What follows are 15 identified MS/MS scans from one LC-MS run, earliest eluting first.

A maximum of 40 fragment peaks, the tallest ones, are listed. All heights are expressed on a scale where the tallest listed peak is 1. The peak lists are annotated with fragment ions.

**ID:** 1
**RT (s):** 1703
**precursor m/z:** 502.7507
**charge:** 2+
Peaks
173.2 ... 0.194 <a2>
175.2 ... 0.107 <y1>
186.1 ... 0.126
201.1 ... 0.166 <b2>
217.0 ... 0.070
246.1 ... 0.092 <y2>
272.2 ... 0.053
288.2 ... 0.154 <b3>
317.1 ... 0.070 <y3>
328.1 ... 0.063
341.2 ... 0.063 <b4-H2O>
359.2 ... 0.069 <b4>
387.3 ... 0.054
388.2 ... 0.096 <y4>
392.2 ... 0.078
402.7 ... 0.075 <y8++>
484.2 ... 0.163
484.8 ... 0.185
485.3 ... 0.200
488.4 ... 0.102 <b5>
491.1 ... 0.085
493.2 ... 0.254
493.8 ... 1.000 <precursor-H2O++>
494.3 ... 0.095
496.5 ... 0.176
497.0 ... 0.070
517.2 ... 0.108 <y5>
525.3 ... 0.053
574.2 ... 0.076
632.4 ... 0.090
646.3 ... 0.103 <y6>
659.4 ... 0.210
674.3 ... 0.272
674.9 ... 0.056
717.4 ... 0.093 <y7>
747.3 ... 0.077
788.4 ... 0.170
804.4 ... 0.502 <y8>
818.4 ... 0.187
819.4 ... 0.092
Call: SLSAEEAAAR
Estimated confidence: very high
Lower-ranked matches: none in contention
Mods: none; Monoisotopic mass: 1003.4934 Da; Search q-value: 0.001; Species: Prymnesium parvum

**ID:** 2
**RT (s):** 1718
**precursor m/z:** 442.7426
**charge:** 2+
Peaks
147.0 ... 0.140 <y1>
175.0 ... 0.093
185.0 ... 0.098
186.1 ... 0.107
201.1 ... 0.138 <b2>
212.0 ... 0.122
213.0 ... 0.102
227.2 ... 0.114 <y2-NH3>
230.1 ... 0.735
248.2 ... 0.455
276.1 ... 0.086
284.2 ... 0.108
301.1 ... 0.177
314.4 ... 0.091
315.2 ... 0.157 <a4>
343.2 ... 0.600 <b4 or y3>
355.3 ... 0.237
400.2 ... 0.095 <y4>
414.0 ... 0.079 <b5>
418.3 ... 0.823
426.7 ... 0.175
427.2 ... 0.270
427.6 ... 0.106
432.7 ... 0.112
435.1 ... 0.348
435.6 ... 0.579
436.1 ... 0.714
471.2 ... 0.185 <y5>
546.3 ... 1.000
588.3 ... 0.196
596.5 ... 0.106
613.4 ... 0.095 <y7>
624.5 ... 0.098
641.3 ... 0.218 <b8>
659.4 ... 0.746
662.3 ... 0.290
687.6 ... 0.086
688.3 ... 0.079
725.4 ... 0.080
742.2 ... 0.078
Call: EAAAAAGVPK
Estimated confidence: high
Lower-ranked matches: none in contention
Mods: none; Monoisotopic mass: 883.4763 Da; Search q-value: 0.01; Species: Prymnesium parvum

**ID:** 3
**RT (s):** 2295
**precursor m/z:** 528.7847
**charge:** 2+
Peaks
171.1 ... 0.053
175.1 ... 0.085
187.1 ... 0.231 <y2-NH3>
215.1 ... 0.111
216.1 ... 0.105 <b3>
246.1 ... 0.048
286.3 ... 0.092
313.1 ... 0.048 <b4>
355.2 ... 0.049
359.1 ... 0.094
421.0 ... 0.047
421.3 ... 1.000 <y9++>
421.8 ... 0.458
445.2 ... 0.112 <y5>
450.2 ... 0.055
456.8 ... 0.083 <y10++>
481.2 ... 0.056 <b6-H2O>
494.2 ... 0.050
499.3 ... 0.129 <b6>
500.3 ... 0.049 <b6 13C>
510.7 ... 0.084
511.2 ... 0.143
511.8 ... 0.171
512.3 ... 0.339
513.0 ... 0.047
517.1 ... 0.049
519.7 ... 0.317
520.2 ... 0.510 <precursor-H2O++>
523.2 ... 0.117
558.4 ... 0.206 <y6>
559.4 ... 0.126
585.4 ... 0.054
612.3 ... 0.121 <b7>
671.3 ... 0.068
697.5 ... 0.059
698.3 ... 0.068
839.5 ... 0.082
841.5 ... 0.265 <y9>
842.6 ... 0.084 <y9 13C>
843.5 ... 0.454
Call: SGAPSVLPSGGK
Estimated confidence: high
Lower-ranked matches: none in contention
Mods: none; Monoisotopic mass: 1055.5611 Da; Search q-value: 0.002; Species: Prymnesium parvum

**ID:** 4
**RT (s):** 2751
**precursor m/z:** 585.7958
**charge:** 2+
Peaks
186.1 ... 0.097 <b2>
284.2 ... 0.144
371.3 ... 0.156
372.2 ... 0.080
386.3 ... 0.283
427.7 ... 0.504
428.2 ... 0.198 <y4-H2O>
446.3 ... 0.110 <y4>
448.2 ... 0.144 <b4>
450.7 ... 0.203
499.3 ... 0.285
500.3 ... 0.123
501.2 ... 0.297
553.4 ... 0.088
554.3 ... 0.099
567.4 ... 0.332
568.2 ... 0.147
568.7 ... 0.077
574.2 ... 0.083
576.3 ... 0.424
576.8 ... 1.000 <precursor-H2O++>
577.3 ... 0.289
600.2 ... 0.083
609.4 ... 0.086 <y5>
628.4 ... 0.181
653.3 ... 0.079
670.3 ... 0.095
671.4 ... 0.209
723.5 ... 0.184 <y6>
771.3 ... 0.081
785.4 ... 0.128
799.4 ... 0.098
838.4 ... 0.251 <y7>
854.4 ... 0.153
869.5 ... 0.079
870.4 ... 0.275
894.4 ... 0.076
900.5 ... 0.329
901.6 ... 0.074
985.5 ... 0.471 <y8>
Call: GKFDNYSLAR
Estimated confidence: very high
Lower-ranked matches: none in contention
Mods: none; Monoisotopic mass: 1169.5829 Da; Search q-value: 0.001; Species: Prymnesium parvum

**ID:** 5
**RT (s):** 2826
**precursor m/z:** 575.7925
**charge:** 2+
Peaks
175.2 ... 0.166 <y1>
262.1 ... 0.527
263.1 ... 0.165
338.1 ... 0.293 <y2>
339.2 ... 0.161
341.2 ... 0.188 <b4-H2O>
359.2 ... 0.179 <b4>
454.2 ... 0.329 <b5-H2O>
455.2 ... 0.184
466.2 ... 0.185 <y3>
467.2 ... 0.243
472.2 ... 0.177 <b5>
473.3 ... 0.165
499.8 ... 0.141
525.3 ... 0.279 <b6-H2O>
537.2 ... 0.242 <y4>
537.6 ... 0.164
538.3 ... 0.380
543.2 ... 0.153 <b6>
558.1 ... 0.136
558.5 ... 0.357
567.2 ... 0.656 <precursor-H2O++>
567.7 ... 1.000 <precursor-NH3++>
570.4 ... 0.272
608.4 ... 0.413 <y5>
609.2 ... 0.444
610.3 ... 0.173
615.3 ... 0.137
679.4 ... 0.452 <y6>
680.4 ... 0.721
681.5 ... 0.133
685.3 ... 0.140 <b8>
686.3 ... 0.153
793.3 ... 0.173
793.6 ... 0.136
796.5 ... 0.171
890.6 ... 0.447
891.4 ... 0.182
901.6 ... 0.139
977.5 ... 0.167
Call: ESAALAAAQYR
Estimated confidence: very high
Lower-ranked matches: none in contention
Mods: none; Monoisotopic mass: 1149.5778 Da; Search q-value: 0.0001; Species: Prymnesium parvum

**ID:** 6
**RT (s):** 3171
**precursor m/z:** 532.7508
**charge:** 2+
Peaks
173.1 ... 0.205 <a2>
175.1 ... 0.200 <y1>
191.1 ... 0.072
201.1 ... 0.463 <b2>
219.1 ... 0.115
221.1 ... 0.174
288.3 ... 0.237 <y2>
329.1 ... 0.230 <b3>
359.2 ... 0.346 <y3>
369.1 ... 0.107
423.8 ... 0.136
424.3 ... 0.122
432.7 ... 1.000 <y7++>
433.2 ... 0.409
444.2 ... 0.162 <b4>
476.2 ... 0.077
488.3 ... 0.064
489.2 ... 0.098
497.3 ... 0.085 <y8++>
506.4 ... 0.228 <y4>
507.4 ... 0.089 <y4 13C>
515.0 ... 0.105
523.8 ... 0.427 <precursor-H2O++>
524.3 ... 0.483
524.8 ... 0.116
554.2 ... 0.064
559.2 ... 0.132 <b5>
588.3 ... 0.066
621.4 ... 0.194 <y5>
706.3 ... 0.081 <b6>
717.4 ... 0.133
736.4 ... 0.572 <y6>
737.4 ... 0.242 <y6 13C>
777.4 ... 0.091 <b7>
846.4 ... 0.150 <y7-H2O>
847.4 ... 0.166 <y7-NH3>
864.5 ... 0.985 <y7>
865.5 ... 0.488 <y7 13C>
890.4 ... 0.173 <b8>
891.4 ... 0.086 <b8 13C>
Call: AEQDDFALR
Estimated confidence: very high
Lower-ranked matches: none in contention
Mods: none; Monoisotopic mass: 1063.4934 Da; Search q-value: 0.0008; Species: Prymnesium parvum

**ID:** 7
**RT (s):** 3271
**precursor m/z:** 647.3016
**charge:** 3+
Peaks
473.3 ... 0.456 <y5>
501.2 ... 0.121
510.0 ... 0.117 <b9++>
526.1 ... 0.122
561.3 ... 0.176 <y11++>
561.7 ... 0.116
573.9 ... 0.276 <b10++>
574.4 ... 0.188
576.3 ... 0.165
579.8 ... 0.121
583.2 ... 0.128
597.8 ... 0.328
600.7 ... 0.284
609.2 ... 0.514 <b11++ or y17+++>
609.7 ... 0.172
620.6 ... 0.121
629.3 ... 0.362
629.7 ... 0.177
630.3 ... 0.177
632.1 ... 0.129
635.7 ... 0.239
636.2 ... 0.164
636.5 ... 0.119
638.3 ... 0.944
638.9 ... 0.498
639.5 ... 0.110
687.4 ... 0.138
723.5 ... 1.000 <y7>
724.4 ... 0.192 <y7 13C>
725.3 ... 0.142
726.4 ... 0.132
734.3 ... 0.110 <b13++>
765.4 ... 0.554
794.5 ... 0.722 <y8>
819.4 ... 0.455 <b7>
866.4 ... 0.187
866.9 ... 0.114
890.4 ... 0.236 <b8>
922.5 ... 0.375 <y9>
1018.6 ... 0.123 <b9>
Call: DKNMC[Carbamidomethyl]GLAQQASYPTGAK
Estimated confidence: high
Lower-ranked matches: none in contention
Mods: carbamidomethylation on C5; Monoisotopic mass: 1938.8928 Da; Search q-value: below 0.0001; Species: Prymnesium parvum

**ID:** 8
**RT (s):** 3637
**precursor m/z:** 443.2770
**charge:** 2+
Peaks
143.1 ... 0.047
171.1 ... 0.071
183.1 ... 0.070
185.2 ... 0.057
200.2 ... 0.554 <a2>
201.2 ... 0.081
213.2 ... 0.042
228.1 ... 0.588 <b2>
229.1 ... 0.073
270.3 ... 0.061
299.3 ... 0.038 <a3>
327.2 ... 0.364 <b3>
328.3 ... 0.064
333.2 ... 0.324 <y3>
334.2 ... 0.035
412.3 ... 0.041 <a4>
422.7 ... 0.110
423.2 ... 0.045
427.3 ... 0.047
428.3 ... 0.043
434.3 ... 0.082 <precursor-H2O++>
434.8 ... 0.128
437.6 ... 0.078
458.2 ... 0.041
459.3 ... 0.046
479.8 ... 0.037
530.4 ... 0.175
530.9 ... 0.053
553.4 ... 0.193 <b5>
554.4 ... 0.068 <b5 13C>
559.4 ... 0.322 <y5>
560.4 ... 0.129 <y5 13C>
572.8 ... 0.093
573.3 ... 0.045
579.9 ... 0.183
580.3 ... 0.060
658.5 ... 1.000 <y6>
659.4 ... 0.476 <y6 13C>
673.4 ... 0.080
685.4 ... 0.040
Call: NIVILGTR
Estimated confidence: high
Lower-ranked matches: none in contention
Mods: none; Monoisotopic mass: 884.5444 Da; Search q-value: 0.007; Species: Prymnesium parvum

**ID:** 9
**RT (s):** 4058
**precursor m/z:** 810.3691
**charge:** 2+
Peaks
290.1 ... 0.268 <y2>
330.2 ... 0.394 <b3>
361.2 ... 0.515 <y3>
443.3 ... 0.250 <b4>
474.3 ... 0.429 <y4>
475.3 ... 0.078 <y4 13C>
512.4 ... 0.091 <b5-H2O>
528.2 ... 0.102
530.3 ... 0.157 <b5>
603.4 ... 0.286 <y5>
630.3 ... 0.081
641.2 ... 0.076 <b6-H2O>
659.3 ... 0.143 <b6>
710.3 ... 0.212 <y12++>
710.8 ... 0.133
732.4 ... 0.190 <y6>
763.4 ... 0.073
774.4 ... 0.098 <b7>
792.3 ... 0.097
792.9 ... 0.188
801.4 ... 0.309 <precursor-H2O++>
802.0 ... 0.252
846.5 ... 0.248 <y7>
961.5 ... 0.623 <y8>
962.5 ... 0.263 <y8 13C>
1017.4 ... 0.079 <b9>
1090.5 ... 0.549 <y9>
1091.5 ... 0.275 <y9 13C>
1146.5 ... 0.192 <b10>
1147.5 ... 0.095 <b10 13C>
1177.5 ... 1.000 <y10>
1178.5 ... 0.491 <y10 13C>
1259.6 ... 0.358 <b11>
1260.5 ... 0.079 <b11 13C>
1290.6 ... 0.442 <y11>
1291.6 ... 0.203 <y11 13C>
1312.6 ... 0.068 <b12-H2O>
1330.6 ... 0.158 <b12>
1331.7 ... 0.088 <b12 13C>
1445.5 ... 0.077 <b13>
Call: SLELSEDNEELADR
Estimated confidence: very high
Lower-ranked matches: none in contention
Mods: none; Monoisotopic mass: 1618.7322 Da; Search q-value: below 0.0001; Species: Prymnesium parvum

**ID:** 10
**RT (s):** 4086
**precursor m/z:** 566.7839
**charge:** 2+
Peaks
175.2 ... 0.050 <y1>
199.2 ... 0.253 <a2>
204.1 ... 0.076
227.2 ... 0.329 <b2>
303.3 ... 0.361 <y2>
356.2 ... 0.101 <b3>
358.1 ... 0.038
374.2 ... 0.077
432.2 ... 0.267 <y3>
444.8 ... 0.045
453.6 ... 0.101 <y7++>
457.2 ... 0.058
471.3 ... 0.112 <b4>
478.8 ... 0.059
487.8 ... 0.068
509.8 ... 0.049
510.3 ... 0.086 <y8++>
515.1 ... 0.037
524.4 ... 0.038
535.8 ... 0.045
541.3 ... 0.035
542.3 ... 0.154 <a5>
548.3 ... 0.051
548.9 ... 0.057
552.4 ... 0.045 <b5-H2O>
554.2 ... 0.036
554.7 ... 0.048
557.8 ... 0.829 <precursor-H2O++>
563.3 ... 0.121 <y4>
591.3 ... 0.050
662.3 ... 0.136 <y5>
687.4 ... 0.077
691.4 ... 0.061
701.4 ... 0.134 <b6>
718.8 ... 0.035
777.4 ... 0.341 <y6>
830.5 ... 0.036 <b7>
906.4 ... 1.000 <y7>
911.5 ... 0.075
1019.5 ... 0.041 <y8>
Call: LLEDVMEQR
Estimated confidence: very high
Lower-ranked matches: none in contention
Mods: none; Monoisotopic mass: 1131.5594 Da; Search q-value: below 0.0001; Species: Prymnesium parvum

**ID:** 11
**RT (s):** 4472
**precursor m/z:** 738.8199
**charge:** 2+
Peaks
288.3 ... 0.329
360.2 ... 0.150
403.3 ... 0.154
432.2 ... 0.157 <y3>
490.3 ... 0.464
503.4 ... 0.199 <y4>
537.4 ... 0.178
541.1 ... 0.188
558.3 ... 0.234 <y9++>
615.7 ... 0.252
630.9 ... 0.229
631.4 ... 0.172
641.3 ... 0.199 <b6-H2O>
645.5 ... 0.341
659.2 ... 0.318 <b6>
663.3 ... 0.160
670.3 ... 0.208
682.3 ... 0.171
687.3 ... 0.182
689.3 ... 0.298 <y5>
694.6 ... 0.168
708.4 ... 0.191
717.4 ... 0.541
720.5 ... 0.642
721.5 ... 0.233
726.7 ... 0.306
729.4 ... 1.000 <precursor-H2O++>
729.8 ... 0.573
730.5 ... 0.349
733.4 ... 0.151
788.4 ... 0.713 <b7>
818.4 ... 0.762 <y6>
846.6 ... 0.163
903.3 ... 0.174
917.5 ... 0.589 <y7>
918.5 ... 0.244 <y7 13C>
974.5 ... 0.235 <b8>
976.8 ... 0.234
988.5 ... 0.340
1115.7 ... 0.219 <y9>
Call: MDDPTVEWAQER
Estimated confidence: very high
Lower-ranked matches: none in contention
Mods: none; Monoisotopic mass: 1475.6351 Da; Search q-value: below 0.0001; Species: Prymnesium parvum

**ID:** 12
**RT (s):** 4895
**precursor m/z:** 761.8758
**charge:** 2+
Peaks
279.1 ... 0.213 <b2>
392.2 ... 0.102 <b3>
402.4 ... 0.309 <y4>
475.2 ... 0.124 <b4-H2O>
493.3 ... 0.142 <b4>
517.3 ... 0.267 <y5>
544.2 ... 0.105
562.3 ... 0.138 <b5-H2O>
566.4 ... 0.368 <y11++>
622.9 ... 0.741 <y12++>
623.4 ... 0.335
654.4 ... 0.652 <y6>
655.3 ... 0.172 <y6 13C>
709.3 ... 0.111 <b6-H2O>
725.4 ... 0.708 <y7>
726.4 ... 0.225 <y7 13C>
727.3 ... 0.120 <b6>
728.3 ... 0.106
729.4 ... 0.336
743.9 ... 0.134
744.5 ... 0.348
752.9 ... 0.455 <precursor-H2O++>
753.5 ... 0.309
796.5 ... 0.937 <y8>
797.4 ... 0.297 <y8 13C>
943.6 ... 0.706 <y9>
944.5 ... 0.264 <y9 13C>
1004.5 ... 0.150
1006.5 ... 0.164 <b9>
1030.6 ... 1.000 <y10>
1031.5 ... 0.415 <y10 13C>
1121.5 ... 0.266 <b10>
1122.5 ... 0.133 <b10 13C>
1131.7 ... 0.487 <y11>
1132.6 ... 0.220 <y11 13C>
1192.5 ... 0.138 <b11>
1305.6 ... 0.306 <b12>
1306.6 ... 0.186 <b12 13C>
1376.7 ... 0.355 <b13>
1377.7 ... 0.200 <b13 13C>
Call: YDLTSFAAHDALAK
Estimated confidence: very high
Lower-ranked matches: none in contention
Mods: none; Monoisotopic mass: 1521.7464 Da; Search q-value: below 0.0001; Species: Prymnesium parvum

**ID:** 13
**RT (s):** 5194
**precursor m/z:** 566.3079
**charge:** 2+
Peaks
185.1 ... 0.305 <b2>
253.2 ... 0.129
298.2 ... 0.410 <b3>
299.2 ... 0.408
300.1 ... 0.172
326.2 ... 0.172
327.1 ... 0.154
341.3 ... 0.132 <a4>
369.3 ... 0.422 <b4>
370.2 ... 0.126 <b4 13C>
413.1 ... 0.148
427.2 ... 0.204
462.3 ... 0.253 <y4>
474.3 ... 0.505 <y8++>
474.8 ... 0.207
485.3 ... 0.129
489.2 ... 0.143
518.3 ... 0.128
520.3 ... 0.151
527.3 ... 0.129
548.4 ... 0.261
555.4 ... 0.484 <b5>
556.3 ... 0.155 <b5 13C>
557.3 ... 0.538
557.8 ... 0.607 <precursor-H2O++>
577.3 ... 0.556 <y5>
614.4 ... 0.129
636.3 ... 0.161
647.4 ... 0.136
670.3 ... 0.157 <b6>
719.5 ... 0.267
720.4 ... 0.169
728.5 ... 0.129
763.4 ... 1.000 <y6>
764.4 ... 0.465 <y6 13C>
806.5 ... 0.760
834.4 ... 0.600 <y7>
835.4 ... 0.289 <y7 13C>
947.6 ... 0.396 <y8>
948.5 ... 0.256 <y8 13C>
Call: LALAWDSSIR
Estimated confidence: very high
Lower-ranked matches: none in contention
Mods: none; Monoisotopic mass: 1130.6084 Da; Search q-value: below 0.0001; Species: Prymnesium parvum

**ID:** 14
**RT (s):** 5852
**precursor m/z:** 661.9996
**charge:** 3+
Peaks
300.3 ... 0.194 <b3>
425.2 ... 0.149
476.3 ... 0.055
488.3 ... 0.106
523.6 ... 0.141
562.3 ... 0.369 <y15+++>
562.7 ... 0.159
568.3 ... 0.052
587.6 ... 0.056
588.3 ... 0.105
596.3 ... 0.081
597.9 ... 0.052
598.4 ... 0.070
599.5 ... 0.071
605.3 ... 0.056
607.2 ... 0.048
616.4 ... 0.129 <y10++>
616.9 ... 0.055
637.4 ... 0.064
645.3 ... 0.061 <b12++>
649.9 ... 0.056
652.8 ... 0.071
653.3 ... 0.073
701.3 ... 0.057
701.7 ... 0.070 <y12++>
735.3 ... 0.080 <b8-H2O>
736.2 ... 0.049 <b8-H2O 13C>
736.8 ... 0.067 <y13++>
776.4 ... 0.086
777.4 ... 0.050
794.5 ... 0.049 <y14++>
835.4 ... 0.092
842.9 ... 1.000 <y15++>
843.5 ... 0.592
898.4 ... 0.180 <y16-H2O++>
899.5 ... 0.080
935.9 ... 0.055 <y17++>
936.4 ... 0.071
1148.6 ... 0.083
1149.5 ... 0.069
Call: LGEPDAAVPYFEQALHAR
Estimated confidence: high
Lower-ranked matches: none in contention
Mods: none; Monoisotopic mass: 1982.9850 Da; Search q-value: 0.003; Species: Prymnesium parvum

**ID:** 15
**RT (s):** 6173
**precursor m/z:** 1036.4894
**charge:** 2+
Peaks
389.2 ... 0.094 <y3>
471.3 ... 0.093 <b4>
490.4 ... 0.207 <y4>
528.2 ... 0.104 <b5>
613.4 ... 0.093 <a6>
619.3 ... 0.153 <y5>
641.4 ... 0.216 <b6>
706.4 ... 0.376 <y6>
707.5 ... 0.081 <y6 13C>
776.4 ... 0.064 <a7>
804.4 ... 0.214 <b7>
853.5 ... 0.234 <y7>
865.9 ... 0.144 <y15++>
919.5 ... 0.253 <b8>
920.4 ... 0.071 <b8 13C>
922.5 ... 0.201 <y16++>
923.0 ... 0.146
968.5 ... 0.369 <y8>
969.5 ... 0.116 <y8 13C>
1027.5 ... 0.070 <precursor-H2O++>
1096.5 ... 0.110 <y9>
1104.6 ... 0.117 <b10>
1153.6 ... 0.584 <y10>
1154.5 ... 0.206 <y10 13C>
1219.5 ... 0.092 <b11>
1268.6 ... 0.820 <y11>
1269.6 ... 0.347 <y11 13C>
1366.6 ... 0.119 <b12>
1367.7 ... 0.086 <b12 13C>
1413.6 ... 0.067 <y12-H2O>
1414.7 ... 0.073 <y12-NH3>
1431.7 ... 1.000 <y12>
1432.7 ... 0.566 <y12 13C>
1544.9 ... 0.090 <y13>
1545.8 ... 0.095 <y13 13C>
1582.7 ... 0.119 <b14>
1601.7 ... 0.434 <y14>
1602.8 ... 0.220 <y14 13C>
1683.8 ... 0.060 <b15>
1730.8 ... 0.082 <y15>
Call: VEIEGLYDGQDFSETLTR
Estimated confidence: very high
Lower-ranked matches: none in contention
Mods: none; Monoisotopic mass: 2070.9746 Da; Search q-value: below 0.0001; Species: Prymnesium parvum

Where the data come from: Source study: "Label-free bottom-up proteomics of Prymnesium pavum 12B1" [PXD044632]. The sample material stems from Prymnesium parvum. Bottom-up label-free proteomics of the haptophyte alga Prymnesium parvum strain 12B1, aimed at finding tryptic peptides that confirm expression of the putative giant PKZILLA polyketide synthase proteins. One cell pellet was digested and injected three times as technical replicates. Lyophilized cells lysed in urea/SDS buffer, sonicated, reduced (DTT), alkylated (IAA), trypsin digested; nanoLC C18 (150 mm) 183-min gradient, Orbitrap Fusion positive mode, data-dependent HCD with ion-trap MS2. Conditions of this sample: strain: 12B1; material: lyophilized cell pellet; extract: tryptic peptides (urea/SDS lysate). Cleaved with trypsin. Data were collected with CID fragmentation on Orbitrap Fusion. Fragment m/z values are accurate only to about 0.5.